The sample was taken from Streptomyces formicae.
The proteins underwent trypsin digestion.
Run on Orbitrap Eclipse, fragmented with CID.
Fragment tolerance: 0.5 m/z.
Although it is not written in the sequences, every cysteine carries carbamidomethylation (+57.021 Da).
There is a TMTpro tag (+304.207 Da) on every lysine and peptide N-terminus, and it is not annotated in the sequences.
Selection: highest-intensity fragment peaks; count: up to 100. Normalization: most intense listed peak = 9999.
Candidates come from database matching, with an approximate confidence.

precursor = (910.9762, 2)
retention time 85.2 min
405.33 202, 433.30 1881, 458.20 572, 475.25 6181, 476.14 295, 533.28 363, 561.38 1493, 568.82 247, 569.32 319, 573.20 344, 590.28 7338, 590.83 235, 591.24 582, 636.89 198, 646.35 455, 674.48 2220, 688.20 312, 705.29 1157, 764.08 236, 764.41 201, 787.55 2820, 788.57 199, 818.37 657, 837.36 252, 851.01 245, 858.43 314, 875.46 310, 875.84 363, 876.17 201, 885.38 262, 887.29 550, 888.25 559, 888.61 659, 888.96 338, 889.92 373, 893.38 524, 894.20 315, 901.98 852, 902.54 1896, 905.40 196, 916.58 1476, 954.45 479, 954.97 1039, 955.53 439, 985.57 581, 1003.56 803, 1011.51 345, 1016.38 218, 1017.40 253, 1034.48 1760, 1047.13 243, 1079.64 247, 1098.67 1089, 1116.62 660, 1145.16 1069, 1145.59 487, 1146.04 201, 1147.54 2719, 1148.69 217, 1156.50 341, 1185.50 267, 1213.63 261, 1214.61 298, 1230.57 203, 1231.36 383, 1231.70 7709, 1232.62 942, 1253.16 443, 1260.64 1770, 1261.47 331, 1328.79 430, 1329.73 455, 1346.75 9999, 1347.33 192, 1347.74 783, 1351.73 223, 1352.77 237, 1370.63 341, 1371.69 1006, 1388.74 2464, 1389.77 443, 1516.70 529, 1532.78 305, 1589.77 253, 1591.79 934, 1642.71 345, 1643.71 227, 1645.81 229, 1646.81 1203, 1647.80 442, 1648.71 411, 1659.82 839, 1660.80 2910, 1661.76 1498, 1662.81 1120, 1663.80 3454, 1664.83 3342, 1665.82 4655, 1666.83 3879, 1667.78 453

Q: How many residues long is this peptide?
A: Residue count: 12.

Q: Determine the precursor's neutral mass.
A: 1819.938 Da, the result of (m/z minus 1.00728) times 2.

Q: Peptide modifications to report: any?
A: Modifications to report: none.

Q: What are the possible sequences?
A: QQLLESIDDWNR (prob. 0.99)

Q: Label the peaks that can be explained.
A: 1346.75 = b9, 1231.70 = b8, 590.28 = y4, 475.25 = y3, 787.55 = b4, 1147.54 = y9, 1388.74 = y11, 674.48 = b3, 433.30 = b1, 1260.64 = y10, 1034.48 = y8, 561.38 = b2, 916.58 = b5, 1646.81 = b11, 705.29 = y5, 1098.67 = b7-H2O, 1371.69 = y11-NH3, 1232.62 = b8 M+1, 901.98 = precursor-H2O^2, 1003.56 = b6, 1116.62 = b7, 888.61 = a5, 818.37 = y6, 985.57 = b6-H2O, 458.20 = y3-NH3, 646.35 = a3, 1329.73 = b9-NH3, 1389.77 = y11 M+1, 1647.80 = b11 M+1, 1328.79 = b9-H2O, 533.28 = a2, 573.20 = y4-NH3, 1370.63 = y11-H2O, 1261.47 = y10 M+1, 688.20 = y5-NH3, 1532.78 = b10, 1214.61 = b8-NH3, 476.14 = y3 M+1, 1213.63 = b8-H2O, 1017.40 = y8-NH3, 1016.38 = y8-H2O, 1148.69 = y9 M+1, 405.33 = a1, 788.57 = b4 M+1, 905.40 = y7

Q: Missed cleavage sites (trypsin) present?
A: No missed sites.

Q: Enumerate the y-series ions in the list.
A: y3, y4, y5, y6, y7, y8, y9, y10 and y11.